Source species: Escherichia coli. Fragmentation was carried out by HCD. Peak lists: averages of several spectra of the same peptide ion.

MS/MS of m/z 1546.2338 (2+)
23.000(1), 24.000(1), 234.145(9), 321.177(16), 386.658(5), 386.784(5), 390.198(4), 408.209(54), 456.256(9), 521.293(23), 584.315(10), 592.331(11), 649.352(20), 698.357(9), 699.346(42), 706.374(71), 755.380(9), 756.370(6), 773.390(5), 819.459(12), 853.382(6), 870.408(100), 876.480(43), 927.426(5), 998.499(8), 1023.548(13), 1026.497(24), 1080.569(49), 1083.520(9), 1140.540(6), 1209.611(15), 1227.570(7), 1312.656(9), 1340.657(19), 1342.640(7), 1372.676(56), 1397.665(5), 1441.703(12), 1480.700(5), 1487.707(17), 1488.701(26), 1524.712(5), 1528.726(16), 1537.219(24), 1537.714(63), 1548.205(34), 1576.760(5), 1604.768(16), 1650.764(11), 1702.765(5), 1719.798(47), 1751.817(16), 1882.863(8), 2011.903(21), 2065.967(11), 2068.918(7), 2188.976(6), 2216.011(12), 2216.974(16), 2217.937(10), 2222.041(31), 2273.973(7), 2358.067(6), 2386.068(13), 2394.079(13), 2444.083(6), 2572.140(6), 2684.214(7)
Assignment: DALRQNGDGVGGSITYDYEGFGIGGAISSSK
Probability correct: 99%
Mods: none
Theoretical neutral mass: 3090.4530 Da
Cleavages seen: 26 of 30
Protein: Outer membrane porin C (ompC, P06996)
Protein positions: 192-222
Fragment assignments: 234.145 [y2], 321.177 [y3], 390.198 [y4-H2O], 408.209 [y4], 456.256 [b4], 521.293 [y5], 584.315 [b5], 592.331 [y6], 649.352 [y7], 698.357 [b6], 706.374 [y8], 755.380 [b7], 756.370 [b7 isotope], 819.459 [y9], 853.382 [b8-NH3], 870.408 [b8], 876.480 [y10], 927.426 [b9], 998.499 [a10], 1023.548 [y11], 1026.497 [b10], 1080.569 [y12], 1083.520 [b11], 1140.540 [b12], 1209.611 [y13], 1227.570 [b13], 1312.656 [a14], 1340.657 [b14], 1342.640 [b27++], 1372.676 [y14], 1441.703 [b15], 1487.707 [y15], 1488.701 [y15 isotope], 1537.219 [prec-H2O++], 1537.714 [prec-NH3++], 1576.760 [a16], 1604.768 [b16], 1650.764 [y16], 1702.765 [b17-NH3], 1719.798 [b17], 1751.817 [y17], 1882.863 [b18], 2011.903 [b19], 2065.967 [y21], 2068.918 [b20]